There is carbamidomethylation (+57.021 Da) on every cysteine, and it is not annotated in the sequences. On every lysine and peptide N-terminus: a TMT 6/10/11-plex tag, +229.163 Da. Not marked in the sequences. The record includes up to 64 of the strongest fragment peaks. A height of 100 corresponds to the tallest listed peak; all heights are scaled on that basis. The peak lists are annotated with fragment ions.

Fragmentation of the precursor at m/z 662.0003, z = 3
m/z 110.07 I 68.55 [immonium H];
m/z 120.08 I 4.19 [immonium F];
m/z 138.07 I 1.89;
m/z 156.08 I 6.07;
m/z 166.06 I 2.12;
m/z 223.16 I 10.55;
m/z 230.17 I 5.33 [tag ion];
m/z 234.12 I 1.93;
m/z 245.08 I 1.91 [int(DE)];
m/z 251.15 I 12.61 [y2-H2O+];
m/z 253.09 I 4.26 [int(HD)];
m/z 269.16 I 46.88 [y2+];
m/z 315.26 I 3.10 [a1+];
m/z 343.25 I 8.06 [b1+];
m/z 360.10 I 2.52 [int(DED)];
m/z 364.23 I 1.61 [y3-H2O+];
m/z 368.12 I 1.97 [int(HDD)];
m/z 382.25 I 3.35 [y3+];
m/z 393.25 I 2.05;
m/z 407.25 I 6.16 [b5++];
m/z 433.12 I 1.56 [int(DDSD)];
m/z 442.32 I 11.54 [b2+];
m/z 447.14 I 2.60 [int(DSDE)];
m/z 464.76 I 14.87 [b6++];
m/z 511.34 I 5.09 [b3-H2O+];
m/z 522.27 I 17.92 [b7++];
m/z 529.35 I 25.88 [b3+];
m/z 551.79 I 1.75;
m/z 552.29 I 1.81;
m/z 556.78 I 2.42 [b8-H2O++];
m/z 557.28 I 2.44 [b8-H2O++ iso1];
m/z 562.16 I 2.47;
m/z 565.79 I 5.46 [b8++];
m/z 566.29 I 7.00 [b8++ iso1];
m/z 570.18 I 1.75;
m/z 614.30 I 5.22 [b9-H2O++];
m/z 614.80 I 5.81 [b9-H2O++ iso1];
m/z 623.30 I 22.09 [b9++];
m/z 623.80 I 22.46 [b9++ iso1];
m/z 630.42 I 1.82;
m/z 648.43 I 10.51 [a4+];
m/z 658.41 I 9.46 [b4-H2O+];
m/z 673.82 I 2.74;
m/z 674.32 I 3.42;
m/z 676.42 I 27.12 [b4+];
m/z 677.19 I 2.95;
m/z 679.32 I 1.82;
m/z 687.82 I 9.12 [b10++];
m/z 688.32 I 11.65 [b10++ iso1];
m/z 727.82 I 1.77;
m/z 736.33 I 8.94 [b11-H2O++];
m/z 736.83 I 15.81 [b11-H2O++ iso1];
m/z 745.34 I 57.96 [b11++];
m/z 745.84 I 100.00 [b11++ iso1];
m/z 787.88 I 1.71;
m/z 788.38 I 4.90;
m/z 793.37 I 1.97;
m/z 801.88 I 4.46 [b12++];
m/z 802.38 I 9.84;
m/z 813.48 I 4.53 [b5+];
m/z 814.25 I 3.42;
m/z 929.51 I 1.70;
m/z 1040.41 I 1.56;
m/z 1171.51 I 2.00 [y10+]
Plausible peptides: {"LVSFHDDSDEDLLHI": 0.99}
Mods: only the fixed ones
Molecular formula: C85[13C]4H135N20[15N]O30
Theoretical neutral mass: 1982.9788 Da
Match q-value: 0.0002
Neutral mass: 1982.979 Da

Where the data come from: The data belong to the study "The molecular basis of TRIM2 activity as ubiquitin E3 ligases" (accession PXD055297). The study covers Homo sapiens and Mus musculus. The sample: method: TMT isobaric labelling, high pH reversed-phase fractionation, nanoLC-MS/MS DDA; fraction: fraction 10. The enzyme used for digestion was trypsin. Fragmentation used: HCD.